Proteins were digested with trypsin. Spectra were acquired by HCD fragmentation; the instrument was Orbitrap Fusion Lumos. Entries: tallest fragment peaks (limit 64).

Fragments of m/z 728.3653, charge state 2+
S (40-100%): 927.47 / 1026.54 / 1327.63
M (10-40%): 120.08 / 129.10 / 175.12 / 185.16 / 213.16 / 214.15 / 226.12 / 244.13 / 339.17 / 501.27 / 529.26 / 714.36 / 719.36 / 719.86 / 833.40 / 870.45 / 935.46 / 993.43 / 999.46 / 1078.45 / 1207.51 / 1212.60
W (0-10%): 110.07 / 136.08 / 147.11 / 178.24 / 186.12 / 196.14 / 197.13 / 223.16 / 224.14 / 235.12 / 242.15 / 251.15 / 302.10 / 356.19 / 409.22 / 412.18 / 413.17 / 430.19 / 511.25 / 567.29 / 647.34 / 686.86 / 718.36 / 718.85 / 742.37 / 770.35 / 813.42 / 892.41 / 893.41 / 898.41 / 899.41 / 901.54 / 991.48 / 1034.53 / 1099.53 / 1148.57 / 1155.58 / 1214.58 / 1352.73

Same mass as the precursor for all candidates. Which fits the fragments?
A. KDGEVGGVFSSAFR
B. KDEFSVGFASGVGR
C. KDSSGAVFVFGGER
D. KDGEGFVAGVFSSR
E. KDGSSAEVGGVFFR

Selected: A, KDGEVGGVFSSAFR. Matching the b and y ions to the spectrum gives 14 for A, 4 for B, 4 for C, 7 for D and 5 for E.

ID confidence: high, 99%
Assignments:
120.08 → imm F
175.12 → y1
226.12 → b2-H2O
244.13 → b2
302.10 → int. DGE
412.18 → b4-H2O
413.17 → b4-NH3
430.19 → b4
501.27 → a5
511.25 → b5-H2O
529.26 → b5
567.29 → y5
714.36 → y6
719.36 → parent-H2O++
719.86 → parent-NH3++
742.37 → b8
813.42 → y7
870.45 → y8
927.47 → y9
1026.54 → y10
1155.58 → y11
1212.60 → y12
1327.63 → y13
Likely also present: QLNVTQM[Oxidation]DVFSR (2+, m/z 727.36): b2 242.15, b3 356.19, y3 409.22, y6 770.35, y7 898.41, y8 999.46